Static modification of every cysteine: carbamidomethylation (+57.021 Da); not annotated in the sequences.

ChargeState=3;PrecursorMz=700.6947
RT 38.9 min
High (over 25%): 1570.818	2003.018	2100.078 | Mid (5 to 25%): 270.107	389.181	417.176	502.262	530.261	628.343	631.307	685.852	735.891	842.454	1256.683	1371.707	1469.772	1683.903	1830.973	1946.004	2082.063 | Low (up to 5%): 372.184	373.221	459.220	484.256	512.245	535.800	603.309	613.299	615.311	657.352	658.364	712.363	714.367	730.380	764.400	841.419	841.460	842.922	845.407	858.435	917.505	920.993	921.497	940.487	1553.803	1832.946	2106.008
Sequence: PGDFLTVDGQLVAEREPTR
Probability: 0.99
Molecular formula: C91H146N26O31
Mass error: -1.2 ppm
Cleavages seen: 13 of 18
From protein: Pseudouridine synthase (CCNA_00230, A0A0H3C6A3)
Species: Caulobacter vibrioides
Neutral mass: 2099.062 Da
Cleavage: one end was not made by the enzyme
Assigned peaks: 270.11 b3 | 373.22 y3 | 389.18 a4 | 417.18 b4 | 484.26 y4-H2O | 502.26 y4 | 512.25 b5-H2O | 530.26 b5 | 535.80 y9++ | 613.30 b6-H2O | 628.34 y11++ | 631.31 b6 | 658.36 y5 | 685.85 y12++ | 712.36 b7-H2O | 730.38 b7 | 841.42 y7-NH3 | 842.45 y15++ | 845.41 b8 | 858.44 y7 | 940.49 y8-NH3 | 1469.77 y13 | 1553.80 y14-NH3 | 1570.82 y14 | 1683.90 y15 | 1830.97 y16 | 1946.00 y17 | 2003.02 y18 | 2100.08 precursor

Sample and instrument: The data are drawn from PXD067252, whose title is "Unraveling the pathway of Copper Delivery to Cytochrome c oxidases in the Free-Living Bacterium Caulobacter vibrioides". Material from Caulobacter vibrioides NA1000 was analysed. Sample conditions: strain: NA1000; material: whole cells. Digestion enzyme: trypsin. Data acquired on timsTOF Pro.